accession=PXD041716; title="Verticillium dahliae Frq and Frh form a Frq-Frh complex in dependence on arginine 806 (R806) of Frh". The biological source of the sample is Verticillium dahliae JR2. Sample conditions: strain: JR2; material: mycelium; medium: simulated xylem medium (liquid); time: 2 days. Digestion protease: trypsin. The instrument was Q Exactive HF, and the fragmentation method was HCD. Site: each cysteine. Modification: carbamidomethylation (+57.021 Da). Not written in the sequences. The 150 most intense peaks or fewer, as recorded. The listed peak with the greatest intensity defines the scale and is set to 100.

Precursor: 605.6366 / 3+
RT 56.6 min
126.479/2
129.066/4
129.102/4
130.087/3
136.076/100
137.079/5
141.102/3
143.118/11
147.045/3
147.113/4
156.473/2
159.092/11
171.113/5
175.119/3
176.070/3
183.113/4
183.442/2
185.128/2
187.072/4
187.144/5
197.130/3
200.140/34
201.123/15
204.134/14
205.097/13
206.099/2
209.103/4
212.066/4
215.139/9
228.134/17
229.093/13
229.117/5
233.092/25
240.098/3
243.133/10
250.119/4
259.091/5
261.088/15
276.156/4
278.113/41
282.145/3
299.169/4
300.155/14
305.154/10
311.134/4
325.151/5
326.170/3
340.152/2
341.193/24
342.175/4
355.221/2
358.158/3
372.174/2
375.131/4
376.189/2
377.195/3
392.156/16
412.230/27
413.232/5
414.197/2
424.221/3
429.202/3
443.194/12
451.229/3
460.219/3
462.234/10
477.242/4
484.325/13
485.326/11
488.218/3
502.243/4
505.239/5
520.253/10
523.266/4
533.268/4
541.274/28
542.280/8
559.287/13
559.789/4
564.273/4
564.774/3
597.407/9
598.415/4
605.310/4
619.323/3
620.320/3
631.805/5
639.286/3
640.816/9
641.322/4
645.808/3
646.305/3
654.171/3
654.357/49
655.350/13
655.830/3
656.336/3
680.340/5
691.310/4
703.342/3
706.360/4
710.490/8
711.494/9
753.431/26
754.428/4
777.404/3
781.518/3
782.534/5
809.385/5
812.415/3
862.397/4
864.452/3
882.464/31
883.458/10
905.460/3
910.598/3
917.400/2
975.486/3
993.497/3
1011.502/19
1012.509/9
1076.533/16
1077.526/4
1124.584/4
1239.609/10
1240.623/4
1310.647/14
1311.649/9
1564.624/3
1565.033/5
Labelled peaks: 147.113 y1; 204.134 y2; 341.193 y3; 412.230 y4; 541.274 y5; 654.357 y6; 753.431 y7; 882.464 y8; 1011.502 y9; 1124.584 y10; 1239.609 y11; 1310.647 y12; 655.830 y12^2; 278.113 b2; 392.156 b3; 505.239 b4; 691.310 b6; 129.102 y1-18; 130.087 y1-17; 523.266 y5-18; 864.452 y8-18; 993.497 y9-18; 261.088 b2-17; 375.131 b3-17; 488.218 b4-17; 250.119 a2; 477.242 a4; 185.128 int IA; 187.072 int AD; 200.140 int NI-28; 201.123 int DL-28; 209.103 int AH; 215.139 int LE-28; 228.134 int NI; 229.093 int NN; 229.117 int DL; 243.133 int LE; 259.091 int EE; 299.169 int NIA; 300.155 int IAD; 340.152 int DLE-18; 342.175 int NNI; 358.158 int DLE; 372.174 int LEE; 414.197 int NIAD; 451.229 int LEAH; 136.076 imm. Y; 137.079 imm. Y+i; 413.232 y4+i; 542.280 y5+i; 656.336 y12^2+i; 754.428 y7+i; 1012.509 y9+i; 1240.623 y11+i; 1311.649 y12+i
Leading candidate: YNNIADLEEVLEAHGK
Match confidence: 0.99
Elemental formula: C79H123N21O28; Theoretical neutral mass: 1813.8846 Da; Explained intensity: 62%; Order not fixed by the main ion series: Y1-N2